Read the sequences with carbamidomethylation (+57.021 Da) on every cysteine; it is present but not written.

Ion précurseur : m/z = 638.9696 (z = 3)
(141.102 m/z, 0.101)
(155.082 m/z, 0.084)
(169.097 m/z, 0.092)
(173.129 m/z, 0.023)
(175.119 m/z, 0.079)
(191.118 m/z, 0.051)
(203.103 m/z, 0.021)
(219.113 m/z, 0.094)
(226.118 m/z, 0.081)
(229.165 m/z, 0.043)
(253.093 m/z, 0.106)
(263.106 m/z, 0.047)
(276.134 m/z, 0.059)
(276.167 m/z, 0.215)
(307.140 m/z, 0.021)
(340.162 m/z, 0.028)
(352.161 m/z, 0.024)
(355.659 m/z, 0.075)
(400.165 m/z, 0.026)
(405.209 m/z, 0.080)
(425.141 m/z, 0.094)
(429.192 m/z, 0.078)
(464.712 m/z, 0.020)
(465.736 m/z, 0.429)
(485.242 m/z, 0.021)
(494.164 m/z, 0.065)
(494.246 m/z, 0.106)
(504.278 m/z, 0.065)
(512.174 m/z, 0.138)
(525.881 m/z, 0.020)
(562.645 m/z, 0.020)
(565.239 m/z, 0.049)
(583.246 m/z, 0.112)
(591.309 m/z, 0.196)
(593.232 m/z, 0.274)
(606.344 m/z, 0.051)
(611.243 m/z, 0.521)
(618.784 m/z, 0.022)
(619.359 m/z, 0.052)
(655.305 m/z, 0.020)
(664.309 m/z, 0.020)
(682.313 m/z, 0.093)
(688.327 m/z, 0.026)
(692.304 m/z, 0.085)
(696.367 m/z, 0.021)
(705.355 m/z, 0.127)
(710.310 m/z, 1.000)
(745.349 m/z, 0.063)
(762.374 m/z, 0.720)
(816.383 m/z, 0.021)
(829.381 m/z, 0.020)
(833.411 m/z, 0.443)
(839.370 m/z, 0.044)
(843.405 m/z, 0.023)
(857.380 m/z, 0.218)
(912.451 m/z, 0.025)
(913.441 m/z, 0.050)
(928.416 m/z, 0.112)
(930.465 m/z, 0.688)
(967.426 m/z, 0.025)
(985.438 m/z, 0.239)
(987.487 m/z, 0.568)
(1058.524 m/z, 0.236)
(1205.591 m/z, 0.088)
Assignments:
- y1, 175.119
- y2, 276.167
- y3, 405.209
- y4, 504.278
- y5, 591.309
- y6, 705.355
- y7, 762.374
- y8, 833.411
- y9, 930.465
- y9 2+, 465.736
- y10, 987.487
- y10 2+, 494.246
- y11, 1058.524
- y12, 1205.591
- b2, 253.093
- b4, 425.141
- b5, 512.174
- b6, 611.243
- b7, 710.310
- b7 2+, 355.659
- b8, 857.380
- b8 2+, 429.192
- b9, 928.416
- b9 2+, 464.712
- b10, 985.438
- y6-NH3, 688.327
- y7-NH3, 745.349
- y8-NH3, 816.383
- y9-H2O, 912.451
- y9-NH3, 913.441
- y10-H2O 2+, 485.242
- b5-H2O, 494.164
- b6-H2O, 593.232
- b7-H2O, 692.304
- b8-H2O, 839.370
- b10-H2O, 967.426
- a6, 583.246
- a7, 682.313
- a8, 829.381
- internal-PA-CO, 141.102
- internal-GP, 155.082
- internal-PA, 169.097
- internal-FA-CO, 191.118
- internal-FA, 219.113
- internal-AGP, 226.118
- internal-FAG, 276.134
- internal-PAGN, 340.162
Peptide call: HDGDSVVFAGPAGNSVETR
Match confidence: high, 99%
Precursor mass error: +0.1 ppm | Intensity explained: 94% | Bond coverage: 16 of 18 | Protein: Acylamino-acid-releasing enzyme (Apeh, Q8R146) | Protein positions: 71-89 | Observed mass: 1913.887 Da

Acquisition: No enzymatic digestion preceded the measurement of these peptides. Instrument | Q Exactive.